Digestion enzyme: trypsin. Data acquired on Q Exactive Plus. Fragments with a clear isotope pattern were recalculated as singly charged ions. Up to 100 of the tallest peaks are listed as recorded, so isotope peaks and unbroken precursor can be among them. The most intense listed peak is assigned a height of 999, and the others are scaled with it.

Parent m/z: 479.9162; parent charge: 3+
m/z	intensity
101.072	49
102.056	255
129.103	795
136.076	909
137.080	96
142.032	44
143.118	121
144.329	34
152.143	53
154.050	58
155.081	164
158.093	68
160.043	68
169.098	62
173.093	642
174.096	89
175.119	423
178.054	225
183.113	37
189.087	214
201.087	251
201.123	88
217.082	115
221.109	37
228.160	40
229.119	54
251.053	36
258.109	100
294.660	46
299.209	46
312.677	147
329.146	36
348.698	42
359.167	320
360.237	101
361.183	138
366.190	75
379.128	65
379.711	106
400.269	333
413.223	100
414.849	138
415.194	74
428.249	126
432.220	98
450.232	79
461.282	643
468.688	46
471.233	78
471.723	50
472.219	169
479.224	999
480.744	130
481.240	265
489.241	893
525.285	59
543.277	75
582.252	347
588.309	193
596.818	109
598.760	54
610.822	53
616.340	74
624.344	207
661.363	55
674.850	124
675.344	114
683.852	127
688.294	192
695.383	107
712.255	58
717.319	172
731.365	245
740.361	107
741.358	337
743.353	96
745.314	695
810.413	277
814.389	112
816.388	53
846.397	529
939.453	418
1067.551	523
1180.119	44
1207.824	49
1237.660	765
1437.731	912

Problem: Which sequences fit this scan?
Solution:
#1 AEGLKEDAYTK[Carbamidomethyl]R (prob. 90%)

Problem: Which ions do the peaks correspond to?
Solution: 102.056: imm E, 136.076: imm Y, 137.080: imm Y isotope, 158.093: y1-NH3, 173.093: a2, 174.096: a2 isotope, 175.119: y1, 201.087: b2, 258.109: b3, 299.209: GLK internal, 312.677: y4²⁺, 360.237: y2, 413.223: y10³⁺, 428.249: EGLK internal, 450.232: YTK[Carbamidomethyl] internal, 461.282: y3, 610.822: y10-NH3²⁺, 624.344: y4, 674.850: y11-H2O²⁺, 683.852: y11²⁺, 695.383: y5, 743.353: b7, 810.413: y6, 814.389: b8, 939.453: y7, 1067.551: y8, 1237.660: y10, 1437.731: p